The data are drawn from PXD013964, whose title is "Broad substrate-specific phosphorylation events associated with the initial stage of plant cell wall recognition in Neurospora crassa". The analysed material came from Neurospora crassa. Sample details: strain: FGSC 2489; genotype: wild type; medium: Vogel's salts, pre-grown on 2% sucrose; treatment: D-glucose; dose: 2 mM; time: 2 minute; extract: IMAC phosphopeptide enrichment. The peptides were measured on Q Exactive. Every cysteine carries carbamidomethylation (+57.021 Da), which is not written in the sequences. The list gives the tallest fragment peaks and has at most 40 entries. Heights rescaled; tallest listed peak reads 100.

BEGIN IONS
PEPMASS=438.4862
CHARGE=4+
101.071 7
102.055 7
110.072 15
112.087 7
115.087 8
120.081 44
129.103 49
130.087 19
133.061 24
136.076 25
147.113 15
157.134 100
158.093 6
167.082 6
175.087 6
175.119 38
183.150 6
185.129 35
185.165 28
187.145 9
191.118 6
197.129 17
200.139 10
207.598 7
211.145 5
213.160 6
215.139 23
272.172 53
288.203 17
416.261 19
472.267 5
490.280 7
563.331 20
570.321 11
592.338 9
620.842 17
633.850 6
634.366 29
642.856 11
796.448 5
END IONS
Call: unknown